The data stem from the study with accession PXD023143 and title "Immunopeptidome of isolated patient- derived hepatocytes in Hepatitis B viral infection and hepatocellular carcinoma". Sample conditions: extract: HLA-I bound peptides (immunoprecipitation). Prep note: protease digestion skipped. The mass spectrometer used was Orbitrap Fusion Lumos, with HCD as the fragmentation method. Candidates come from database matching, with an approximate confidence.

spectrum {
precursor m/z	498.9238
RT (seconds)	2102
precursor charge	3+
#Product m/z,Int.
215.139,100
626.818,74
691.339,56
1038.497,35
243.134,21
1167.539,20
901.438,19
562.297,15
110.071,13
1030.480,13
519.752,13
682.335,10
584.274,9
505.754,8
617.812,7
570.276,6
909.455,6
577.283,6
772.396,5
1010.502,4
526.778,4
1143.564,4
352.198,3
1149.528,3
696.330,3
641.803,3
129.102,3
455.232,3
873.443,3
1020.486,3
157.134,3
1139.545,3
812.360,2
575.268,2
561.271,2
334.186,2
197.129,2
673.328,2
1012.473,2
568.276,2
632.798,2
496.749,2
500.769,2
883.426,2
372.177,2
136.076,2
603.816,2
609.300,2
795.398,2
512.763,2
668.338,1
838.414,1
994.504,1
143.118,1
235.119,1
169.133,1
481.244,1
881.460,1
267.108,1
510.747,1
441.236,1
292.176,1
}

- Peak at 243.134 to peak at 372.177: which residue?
  A gap of 129.043 fits glutamate (E), residue mass 129.043.

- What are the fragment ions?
  110.07 (H immonium), 197.13 (y2-H2O+), 215.14 (y2+), 235.12 (internal HP), 243.13 (b2+), 267.11 (internal EH), 334.19 (y3-H2O+), 352.20 (y3+), 372.18 (b3+), 481.24 (y4+), 526.78 (y9++), 562.30 (y10++), 609.30 (y5+), 617.81 (y11-H2O++), 626.82 (y11++), 682.34 (y12-H2O++), 691.34 (y12++), 696.33 (y6+), 795.40 (y7+), 1143.56 (b10+)

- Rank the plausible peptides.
  LEEATRVSQEHPV
P(correct): 0.99

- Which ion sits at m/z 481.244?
  Peak at m/z 481.244, assigned y4+: the last 4 residues (EHPV), charge 1+.